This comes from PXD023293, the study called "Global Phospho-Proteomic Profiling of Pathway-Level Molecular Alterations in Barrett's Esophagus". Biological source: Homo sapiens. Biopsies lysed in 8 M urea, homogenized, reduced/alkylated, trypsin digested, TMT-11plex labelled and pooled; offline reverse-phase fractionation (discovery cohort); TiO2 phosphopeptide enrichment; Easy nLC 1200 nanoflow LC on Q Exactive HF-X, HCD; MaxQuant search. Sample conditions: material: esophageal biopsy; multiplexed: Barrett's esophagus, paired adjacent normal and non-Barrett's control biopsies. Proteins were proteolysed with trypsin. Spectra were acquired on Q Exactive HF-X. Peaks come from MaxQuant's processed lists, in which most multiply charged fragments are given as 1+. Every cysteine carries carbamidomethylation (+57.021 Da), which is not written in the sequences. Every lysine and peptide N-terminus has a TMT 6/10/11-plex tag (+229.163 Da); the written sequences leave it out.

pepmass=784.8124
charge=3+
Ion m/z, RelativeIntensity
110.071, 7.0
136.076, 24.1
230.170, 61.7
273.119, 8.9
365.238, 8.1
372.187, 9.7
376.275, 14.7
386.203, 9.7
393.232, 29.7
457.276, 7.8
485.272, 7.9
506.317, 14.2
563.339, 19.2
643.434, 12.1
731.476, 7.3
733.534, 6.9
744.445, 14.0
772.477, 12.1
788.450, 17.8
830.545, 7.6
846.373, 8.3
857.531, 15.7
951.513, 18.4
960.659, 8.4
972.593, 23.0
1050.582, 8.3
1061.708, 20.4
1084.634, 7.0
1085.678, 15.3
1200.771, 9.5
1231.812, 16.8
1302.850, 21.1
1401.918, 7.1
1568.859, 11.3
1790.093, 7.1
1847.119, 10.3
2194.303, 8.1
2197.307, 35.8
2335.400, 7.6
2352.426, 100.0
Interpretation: YLGPQYVAGITNLKK
Confidence: very high, 99%
Modifications: only the fixed ones; Precursor mass error: -1.3 ppm; Share of listed intensity explained: 64%; Bond coverage: 11 of 14; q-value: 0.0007; Organism: Homo sapiens; Neutral mass: 2351.415 Da; Residues the ladder does not order: P4-Q5, G9-I10, N12-L13
Interpreted peaks: 376.28: y1; 733.53: y2; 960.66: y4; 1061.71: y5; 1231.81: y7; 1302.85: y8; 1401.92: y9; 1790.09: y12; 1847.12: y13; 393.23: b1; 506.32: b2; 563.34: b3; 788.45: b5; 951.51: b6; 1050.58: b7; 365.24: a1; 2352.43: precursor; 386.20: internal-GITN; 136.08: Y immonium; 230.17: tag ion